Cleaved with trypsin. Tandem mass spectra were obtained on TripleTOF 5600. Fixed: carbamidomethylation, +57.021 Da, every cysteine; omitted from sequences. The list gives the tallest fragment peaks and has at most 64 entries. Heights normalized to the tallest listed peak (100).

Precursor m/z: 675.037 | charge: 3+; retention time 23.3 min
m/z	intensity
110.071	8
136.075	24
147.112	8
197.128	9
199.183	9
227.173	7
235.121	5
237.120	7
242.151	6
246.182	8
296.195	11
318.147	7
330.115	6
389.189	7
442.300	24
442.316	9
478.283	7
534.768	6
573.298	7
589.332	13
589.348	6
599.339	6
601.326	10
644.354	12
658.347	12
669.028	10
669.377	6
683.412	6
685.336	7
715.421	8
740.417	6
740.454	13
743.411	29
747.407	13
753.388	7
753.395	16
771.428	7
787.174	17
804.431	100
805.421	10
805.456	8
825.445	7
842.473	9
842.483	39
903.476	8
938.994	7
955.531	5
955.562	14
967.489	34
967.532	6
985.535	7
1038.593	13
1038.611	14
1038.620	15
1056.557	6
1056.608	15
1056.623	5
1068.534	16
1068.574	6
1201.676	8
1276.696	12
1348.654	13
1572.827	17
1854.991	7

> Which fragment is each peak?
147.112 -> y1; 246.182 -> y2; 442.300 -> y4; 589.332 -> y5; 747.407 -> y7; 804.431 -> y8; 967.489 -> y9; 1068.534 -> y10; 534.768 -> y10^2; 573.298 -> b5; 644.354 -> b6; 743.411 -> b7; 842.483 -> b8; 955.562 -> b9; 1056.608 -> b10; 1276.696 -> b12; 658.347 -> y6-H2O; 683.412 -> y7-CH4SO; 967.532 -> y18-H2O^2; 825.445 -> b8-NH3; 1038.593 -> b10-H2O; 1201.676 -> b11-H2O; 669.028 -> precursor-H2O^3; 197.128 -> int. PV; 227.173 -> int. LL; 242.151 -> int. LQ; 296.195 -> int. PVV; 318.147 -> int. M[+15.9949]AV; 136.075 -> Y immonium

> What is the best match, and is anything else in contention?
1. ALLQM[+15.9949]AVVLTYGASM[+15.9949]PVVK	confident